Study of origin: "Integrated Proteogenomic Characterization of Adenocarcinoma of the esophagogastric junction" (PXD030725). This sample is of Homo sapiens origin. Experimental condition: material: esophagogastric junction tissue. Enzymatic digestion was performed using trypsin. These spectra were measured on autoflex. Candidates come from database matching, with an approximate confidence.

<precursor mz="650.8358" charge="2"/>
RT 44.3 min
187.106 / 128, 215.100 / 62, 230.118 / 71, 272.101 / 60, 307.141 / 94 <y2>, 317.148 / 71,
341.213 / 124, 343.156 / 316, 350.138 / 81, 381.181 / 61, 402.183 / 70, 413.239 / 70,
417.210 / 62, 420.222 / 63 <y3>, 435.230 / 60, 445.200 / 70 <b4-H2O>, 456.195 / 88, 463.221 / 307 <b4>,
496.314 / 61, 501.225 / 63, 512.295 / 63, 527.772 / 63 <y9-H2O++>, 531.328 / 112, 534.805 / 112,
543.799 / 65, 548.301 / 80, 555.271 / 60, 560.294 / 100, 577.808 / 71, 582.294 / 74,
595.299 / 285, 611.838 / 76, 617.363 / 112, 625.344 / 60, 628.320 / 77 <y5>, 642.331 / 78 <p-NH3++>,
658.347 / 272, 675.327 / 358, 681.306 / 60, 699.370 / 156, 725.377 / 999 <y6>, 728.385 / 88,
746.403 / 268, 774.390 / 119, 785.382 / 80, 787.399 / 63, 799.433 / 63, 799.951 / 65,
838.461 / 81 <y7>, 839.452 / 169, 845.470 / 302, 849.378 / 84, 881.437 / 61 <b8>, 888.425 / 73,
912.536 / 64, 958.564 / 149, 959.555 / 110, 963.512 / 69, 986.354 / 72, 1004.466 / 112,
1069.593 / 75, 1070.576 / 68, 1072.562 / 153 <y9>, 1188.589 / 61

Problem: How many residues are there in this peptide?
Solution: A total of 11 residues.

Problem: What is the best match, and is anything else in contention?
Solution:
- LDSFLPAHLC(+57.02)K (firm, 99%)

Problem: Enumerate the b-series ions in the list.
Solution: b4 and b8.

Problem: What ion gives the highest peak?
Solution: The signal at m/z 725.377 is annotated y6: the last 6 residues (PAHLCK), charge 1+.

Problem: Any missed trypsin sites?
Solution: No, none.